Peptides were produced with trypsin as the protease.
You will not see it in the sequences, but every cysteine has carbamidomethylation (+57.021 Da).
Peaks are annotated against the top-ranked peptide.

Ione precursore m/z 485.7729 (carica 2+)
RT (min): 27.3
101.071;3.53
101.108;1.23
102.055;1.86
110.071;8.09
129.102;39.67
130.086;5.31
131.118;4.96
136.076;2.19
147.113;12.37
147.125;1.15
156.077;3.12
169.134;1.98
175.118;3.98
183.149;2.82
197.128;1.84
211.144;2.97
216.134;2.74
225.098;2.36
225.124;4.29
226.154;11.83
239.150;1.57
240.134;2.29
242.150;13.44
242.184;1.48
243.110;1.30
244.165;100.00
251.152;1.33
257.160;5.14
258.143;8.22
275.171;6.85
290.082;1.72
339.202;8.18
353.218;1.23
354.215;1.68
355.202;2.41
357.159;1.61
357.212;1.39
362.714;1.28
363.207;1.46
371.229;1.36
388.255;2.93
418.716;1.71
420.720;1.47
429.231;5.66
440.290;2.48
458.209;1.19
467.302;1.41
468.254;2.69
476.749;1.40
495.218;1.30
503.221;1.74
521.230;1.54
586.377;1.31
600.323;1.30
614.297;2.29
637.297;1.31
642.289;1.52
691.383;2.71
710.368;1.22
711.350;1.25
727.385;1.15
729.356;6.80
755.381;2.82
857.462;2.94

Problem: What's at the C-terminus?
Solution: Lysine, K.

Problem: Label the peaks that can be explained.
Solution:
147.11: y1 +K
244.17: y2 +P
440.29: y4 +PV
600.32: y5 +C
729.36: y6 +E
857.46: y7 +K
429.23: y7++
242.18: b2 +IK
371.23: b3 +E
727.39: b6 +CPV
129.10: y1-H2O
130.09: y1-NH3
226.15: y2-H2O
711.35: y6-H2O
420.72: y7-NH3++
353.22: b3-H2O
710.37: b6-NH3
169.13: internal-PV-CO
197.13: internal-PV
240.13: internal-KE-H2O
258.14: internal-KE
290.08: internal-EC
357.16: internal-CPV
101.11: K immonium
102.06: E immonium

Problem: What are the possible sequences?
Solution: IKECPVPK (confidence 99%)

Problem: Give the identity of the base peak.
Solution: The peak at m/z 244.165 is y2: the last 2 residues (PK), charge 1+.